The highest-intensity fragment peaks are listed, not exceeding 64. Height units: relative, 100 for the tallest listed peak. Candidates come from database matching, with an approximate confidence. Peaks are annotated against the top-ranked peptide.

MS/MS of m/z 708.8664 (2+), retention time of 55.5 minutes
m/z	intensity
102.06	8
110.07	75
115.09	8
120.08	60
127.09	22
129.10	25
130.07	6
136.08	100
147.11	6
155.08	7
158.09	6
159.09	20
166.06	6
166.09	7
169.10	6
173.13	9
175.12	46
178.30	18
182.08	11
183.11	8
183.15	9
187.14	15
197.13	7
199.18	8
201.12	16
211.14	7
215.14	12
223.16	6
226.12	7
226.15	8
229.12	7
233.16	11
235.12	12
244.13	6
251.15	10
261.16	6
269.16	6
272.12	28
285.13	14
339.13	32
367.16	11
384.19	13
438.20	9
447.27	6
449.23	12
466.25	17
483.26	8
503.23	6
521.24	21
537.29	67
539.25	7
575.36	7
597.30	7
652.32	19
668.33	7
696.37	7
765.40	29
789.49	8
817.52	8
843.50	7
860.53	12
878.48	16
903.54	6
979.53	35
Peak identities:
- y1 +R, 175.12
- y4 +PGH, 466.25
- y5 +A, 537.29
- y6 +D, 652.32
- y7 +I, 765.40
- y8 +I, 878.48
- y9 +T, 979.53
- b2 +(fo)-FY, 339.13
- b3 +V, 438.20
- b4 +T, 539.25
- y1-NH3, 158.09
- y4-NH3, 449.23
- b4-H2O, 521.24
- int PG-CO, 127.09
- int PG, 155.08
- int AP, 169.10
- int VT-CO, 173.13
- int VT-H2O, 183.11
- int TI-CO, 187.14
- int TI-H2O, 197.13
- int VT, 201.12
- int TI, 215.14
- int APG, 226.12
- int ID, 229.12
- Imm-H, 110.07
- Imm-F, 120.08
- Imm-Y, 136.08
Possible sequences:
1) (fo)-FYVTIIDAPGHR | very likely
Molecular formula: C66H97N17O18
Precursor error: -1.1 ppm
Cleavages seen: 8 of 11
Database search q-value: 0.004
Stretches of unproven order: F1-Y2, P9-H11

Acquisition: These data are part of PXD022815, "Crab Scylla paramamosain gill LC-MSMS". Source species: Scylla paramamosain. Label-free proteomics of mud crab gills to study responses to low (5 ppt) and high (33 ppt) salinity compared with 25 ppt control, after 6 hours and 10 days of exposure. Three individuals per group were sampled. Digestion was done with trypsin. Fragmentation was carried out by HCD, with Orbitrap Fusion Lumos as the instrument.